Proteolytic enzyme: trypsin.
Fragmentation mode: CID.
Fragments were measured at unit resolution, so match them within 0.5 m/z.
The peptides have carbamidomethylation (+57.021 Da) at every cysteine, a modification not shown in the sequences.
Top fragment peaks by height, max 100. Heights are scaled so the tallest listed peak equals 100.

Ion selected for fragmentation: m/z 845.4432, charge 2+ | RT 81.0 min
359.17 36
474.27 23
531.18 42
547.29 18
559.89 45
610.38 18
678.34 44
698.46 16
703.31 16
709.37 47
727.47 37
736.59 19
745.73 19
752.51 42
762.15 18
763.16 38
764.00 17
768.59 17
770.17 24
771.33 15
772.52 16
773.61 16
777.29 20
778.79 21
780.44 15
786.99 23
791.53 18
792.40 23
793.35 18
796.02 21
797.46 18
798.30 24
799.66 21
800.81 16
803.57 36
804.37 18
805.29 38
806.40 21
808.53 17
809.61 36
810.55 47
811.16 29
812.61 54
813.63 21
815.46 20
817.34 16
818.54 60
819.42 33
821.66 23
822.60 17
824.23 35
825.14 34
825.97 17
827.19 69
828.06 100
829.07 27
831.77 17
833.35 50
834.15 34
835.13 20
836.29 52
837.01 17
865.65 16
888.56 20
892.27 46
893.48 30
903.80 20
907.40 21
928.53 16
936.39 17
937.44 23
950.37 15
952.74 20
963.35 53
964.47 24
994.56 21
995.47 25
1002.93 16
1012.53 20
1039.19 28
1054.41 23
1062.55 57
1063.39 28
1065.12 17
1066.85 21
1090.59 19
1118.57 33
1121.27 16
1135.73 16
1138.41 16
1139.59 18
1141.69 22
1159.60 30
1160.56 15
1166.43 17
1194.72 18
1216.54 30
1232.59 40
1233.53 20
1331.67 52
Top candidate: SVTGLGLVADVFGDPSR
Confidence in the match: very high
Next best: none close
Modified residues: none
Elemental formula: C74H120N20O25
Calculated mass: 1688.8733 Da
Error: -0.9 ppm
Matched intensity: 32%
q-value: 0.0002
Neutral mass: 1688.872 Da
Peaks accounted for: y3 (359.17), y4 (474.27), y5 (531.18), y6 (678.34), y7 (777.29), y8 (892.27), y9 (963.35), y10 (1062.55), y12 (1232.59), y15++ (752.51), b8 (727.47), b9 (798.30), b11 (1012.53), b12 (1159.60), b13 (1216.54), b14 (1331.67), b7-H2O (610.38), b8-H2O (709.37), b9-H2O (780.44), b11-H2O (994.56), b12-H2O (1141.69), p-H2O++ (836.29), y9 isotope (964.47), y10 isotope (1063.39), b12 isotope (1160.56), y12 isotope (1233.53)